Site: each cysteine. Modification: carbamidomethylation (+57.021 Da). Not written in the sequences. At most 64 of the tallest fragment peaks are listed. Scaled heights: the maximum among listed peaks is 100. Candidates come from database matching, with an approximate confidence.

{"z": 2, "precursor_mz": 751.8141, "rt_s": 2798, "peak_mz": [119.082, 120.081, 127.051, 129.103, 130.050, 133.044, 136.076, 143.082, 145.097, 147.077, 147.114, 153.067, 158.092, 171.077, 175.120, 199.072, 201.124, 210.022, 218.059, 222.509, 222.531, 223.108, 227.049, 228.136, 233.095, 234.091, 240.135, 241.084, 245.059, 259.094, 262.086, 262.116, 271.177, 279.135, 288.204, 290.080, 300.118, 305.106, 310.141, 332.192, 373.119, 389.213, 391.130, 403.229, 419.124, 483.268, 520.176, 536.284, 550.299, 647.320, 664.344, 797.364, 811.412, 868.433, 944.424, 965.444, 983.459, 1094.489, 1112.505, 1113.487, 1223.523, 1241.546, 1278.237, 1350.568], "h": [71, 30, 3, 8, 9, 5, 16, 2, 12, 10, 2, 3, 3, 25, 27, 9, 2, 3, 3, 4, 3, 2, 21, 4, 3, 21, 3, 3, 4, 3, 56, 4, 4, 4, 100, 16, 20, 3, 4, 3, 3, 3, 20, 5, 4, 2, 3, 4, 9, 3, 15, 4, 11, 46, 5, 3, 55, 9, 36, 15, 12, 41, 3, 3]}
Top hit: TCEEN(deam)GFNFDLR - 99%
Formula: C63H91N17O24S
Matched intensity: 63%
Backbone bonds with an ion: 10 of 11
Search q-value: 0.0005
Source protein: Methylenetetrahydrofolate dehydrogenase [NAD(+)] (SMACR_00239, A0A8S9A912)
Species: Sordaria macrospora
Neutral mass: 1501.614 Da
Annotation: 175.12 [y1], 288.20 [y2], 403.23 [y3], 550.30 [y4], 664.34 [y5], 811.41 [y6], 868.43 [y7], 983.46 [y8], 1112.51 [y9], 1241.55 [y10], 262.09 [b2], 391.13 [b3], 520.18 [b4], 158.09 [y1-NH3], 271.18 [y2-NH3], 647.32 [y5-NH3], 965.44 [y8-H2O], 1094.49 [y9-H2O], 373.12 [b3-H2O], 234.09 [a2], 241.08 [internal EE-H2O], 259.09 [internal EE], 290.08 [internal CE], 419.12 [internal CEE], 120.08 [imm F], 133.04 [imm C(cam)]

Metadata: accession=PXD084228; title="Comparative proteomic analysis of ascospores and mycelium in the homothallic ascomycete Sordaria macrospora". Sample: Sordaria macrospora. The sample: genotype: wild type; medium: SWG medium. The sample was digested using trypsin. How were the spectra acquired? On Q Exactive HF, using HCD.